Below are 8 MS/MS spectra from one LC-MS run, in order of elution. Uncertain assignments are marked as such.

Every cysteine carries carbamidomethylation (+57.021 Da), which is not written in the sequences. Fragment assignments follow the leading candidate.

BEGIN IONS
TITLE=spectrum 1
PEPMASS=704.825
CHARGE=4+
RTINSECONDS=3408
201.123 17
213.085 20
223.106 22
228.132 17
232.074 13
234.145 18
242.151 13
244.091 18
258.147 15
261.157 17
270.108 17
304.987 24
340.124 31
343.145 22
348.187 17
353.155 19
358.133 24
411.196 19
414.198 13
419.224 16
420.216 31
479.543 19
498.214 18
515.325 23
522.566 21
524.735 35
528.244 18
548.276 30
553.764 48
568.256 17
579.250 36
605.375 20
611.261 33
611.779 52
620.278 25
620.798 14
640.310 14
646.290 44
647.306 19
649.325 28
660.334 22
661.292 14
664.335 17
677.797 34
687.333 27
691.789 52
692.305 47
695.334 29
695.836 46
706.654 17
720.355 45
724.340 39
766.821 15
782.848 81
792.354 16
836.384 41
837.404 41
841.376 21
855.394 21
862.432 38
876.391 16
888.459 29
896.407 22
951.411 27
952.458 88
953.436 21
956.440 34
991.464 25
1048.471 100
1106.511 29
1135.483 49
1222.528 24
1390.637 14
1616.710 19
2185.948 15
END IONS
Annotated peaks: y3 = 261.16, y4 = 348.19, y5 = 419.22, y6 = 579.25, y9 = 836.38, y10 = 951.41, y11 = 1048.47, y11(2+) = 524.74, y12 = 1135.48, y12(2+) = 568.26, b3 = 353.16, b6 = 660.33, b9(2+) = 498.21, b11 = 1222.53, b11(2+) = 611.78, b12(2+) = 691.79, b14(3+) = 528.24, b15(2+) = 841.38, b14-H2O(2+) = 782.85, b16-NH3(2+) = 876.39, internal PDG = 270.11
Rank 1: TNHIGHN(+0.98)GYLNCVTVSPDGSLCASGGK (confidence 0.90)
Backbone bonds with an ion: 14 of 26

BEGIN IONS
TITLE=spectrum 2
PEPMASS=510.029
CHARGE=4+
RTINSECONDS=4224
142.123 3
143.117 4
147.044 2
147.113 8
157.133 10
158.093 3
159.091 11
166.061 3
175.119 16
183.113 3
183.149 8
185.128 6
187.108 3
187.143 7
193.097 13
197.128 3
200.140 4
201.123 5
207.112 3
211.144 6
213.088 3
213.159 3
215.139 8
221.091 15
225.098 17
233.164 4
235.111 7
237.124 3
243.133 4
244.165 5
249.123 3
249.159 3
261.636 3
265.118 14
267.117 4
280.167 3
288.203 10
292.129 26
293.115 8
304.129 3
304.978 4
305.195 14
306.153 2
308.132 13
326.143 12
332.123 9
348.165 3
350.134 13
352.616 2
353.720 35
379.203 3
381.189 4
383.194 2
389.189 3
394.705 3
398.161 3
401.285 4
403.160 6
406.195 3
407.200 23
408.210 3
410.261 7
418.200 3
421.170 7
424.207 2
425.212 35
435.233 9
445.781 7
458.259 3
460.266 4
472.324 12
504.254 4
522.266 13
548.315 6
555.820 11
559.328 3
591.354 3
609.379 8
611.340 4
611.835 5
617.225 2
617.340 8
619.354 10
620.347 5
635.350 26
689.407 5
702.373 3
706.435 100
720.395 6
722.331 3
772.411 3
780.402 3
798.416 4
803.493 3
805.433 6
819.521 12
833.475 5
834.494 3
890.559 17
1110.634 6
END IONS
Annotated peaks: y1 = 175.12, y2 = 288.20, y3 = 401.29, y4 = 472.32, y5 = 609.38, y5(2+) = 305.20, y6 = 706.44, y6(2+) = 353.72, y7 = 819.52, y7(2+) = 410.26, y8 = 890.56, y8(2+) = 445.78, y10 = 1110.63, y10(2+) = 555.82, y11(2+) = 620.35, b2 = 225.10, b3 = 326.14, b4 = 425.21, b5 = 522.27, b5(2+) = 261.64, b6 = 635.35, b7 = 798.42, y1-NH3 = 158.09, y6-NH3 = 689.41, y11-H2O(2+) = 611.34, y11-NH3(2+) = 611.84, b3-H2O = 308.13, b4-H2O = 407.20, b5-H2O = 504.25, b6-H2O = 617.34, b7-H2O = 780.40, internal AL-CO = 157.13, internal TV-H2O = 183.11, internal PI-CO = 183.15, internal AL = 185.13, internal GY-CO = 193.10, internal VP = 197.13, internal TV = 201.12, internal PI = 211.14, internal GY = 221.09, internal YE-CO = 265.12, internal GYA = 292.13, internal YE = 293.12, internal PHA = 306.15, internal YEG-H2O = 332.12, internal YEG = 350.13, internal IYE = 406.20, internal EGYA = 421.17, internal HTVP = 435.23
Rank 1: SHTVPIYEGYALPHAILR (confidence 0.99)
Backbone bonds with an ion: 15 of 17

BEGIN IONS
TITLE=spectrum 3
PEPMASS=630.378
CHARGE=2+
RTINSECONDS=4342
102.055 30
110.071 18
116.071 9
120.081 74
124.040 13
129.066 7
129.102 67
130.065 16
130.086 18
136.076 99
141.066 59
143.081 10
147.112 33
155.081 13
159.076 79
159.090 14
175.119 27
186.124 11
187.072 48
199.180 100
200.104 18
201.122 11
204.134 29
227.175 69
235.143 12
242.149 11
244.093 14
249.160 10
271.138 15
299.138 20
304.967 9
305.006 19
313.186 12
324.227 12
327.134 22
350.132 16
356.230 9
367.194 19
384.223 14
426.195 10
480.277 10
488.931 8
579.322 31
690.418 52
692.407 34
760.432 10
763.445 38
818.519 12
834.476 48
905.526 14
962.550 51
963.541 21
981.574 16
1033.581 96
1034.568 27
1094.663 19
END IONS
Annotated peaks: none made
Rank 1: unassigned

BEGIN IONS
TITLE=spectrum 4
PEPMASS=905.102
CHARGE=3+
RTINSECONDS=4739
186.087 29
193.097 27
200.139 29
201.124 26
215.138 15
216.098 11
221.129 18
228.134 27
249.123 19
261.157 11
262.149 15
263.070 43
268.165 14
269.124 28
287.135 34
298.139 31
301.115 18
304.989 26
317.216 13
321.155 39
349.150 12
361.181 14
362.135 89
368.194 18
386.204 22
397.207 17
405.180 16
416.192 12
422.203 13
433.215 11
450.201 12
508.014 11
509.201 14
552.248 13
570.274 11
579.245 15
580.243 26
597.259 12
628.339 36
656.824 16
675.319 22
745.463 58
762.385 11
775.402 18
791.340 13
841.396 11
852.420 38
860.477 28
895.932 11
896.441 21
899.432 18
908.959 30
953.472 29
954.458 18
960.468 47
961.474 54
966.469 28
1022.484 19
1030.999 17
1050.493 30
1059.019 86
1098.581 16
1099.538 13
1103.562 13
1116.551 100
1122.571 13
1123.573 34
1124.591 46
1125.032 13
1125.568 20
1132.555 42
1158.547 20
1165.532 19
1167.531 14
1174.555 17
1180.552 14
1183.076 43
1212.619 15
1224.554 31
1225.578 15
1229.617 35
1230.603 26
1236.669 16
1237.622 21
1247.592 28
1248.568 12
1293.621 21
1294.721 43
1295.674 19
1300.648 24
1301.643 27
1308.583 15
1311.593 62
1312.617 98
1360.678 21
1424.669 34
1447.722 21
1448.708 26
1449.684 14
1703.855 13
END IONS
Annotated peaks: y2 = 262.15, y7 = 745.46, y8 = 860.48, y10 = 1098.58, y11 = 1212.62, y15 = 1703.86, y15(2+) = 852.42, y16(2+) = 908.96, y17(2+) = 966.47, y19(2+) = 1059.02, y20(2+) = 1132.56, y21(2+) = 1183.08, b3 = 186.09, b4 = 349.15, b5 = 450.20, b6 = 597.26, y19-NH3(2+) = 1050.49, y21-NH3(2+) = 1174.56, b6-H2O = 579.25, a4 = 321.16, a5 = 422.20, parent-NH3(3+) = 899.43, internal GQD = 301.12
Rank 1: GAGYTFGQDISEQFNHTN(+0.98)GLTLVSR (confidence 0.98)
Backbone bonds with an ion: 12 of 24

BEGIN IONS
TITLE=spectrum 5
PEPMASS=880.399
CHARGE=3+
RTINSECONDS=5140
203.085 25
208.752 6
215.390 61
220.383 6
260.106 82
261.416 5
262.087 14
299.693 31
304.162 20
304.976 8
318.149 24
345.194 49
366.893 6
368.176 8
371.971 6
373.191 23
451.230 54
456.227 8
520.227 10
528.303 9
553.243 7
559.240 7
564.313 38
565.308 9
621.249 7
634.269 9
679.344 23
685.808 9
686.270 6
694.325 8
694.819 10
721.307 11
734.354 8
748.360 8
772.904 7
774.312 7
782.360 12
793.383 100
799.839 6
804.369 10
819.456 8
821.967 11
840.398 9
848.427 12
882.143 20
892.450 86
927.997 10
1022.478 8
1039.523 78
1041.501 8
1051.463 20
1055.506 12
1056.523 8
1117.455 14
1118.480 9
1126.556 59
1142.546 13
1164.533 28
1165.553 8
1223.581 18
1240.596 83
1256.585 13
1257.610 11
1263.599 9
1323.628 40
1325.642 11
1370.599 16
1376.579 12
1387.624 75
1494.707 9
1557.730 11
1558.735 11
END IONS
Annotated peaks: y4 = 528.30, y8 = 1051.46, y9 = 1164.53, y10 = 1263.60, b3 = 368.18, b7 = 782.36, b10 = 1117.46, b10(2+) = 559.24, b12 = 1376.58, y6-NH3(2+) = 373.19, b6-H2O(2+) = 318.15
Rank 1: MVHN(+0.98)GIEYGDMQVICEAYHLMK (confidence 0.35)

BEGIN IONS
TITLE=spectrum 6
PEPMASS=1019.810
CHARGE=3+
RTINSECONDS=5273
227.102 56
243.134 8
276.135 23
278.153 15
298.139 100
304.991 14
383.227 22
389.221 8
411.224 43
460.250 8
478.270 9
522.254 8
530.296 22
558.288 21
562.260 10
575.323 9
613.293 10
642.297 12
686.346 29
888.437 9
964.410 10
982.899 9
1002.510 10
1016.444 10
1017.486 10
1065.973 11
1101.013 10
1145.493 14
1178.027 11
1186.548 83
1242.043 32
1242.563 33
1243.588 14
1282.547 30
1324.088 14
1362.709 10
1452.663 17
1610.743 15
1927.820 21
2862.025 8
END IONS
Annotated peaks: y2 = 278.15, y4 = 478.27, y8 = 1016.44, y9 = 1145.49, y10 = 1282.55, y12 = 1452.66, y14 = 1610.74, y17 = 1927.82, y17(2+) = 964.41, y21(2+) = 1186.55, y23(2+) = 1324.09, b2 = 227.10, b3 = 298.14, b4 = 411.22, b5 = 558.29, b6 = 686.35, b9 = 1017.49, y4-H2O = 460.25, y21-NH3(2+) = 1178.03, y22-NH3(2+) = 1242.04, a4 = 383.23, a5 = 530.30, internal FQ = 276.14
Rank 1: PEALFQPSFLGMESAGIHETCYNSIMK (confidence 0.99)
Backbone bonds with an ion: 14 of 26

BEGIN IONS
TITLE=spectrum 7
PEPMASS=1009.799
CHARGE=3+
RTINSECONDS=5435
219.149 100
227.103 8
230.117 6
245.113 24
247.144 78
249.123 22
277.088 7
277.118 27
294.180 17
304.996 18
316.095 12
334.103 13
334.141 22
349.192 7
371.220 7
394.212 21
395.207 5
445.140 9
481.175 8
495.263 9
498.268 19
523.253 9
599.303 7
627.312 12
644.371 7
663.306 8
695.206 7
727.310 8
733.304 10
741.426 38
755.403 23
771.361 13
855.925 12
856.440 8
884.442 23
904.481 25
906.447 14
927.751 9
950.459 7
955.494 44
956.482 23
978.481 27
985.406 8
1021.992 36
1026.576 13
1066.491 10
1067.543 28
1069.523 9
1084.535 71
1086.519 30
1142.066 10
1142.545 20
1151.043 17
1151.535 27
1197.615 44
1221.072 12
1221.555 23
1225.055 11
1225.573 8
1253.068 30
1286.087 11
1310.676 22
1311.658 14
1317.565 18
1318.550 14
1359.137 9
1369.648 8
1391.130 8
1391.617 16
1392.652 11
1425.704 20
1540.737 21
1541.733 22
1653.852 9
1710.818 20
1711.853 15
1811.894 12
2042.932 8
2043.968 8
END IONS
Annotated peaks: none made
Rank 1: unknown

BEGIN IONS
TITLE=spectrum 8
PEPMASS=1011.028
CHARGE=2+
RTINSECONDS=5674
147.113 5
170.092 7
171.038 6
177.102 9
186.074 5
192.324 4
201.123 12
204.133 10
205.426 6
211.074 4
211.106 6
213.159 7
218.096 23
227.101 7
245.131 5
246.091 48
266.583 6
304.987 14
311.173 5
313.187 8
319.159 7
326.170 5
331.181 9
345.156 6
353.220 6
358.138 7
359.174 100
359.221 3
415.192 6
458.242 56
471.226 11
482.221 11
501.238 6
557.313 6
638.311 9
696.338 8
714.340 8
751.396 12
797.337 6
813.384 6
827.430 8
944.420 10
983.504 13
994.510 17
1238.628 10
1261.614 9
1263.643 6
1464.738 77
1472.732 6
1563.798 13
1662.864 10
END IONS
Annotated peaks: y1 = 147.11, y2 = 204.13, y3 = 319.16, y4 = 482.22, y6 = 638.31, y7 = 751.40, y10 = 994.51, y12 = 1238.63, y14 = 1464.74, y15 = 1563.80, y16 = 1662.86, b2 = 246.09, b3 = 359.17, b4 = 458.24, b5 = 557.31, a2 = 218.10, a3 = 331.18, internal IV = 213.16, internal PE = 227.10, internal MI = 245.13, internal VPE = 326.17, internal PEMI = 471.23
Rank 1: NMIVVPEMIGSVIGVYN(+0.98)GK (confidence 0.99)
Backbone bonds with an ion: 12 of 18

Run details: Cleavage enzyme: trypsin. How were the spectra acquired? On Q Exactive HF-X, using HCD.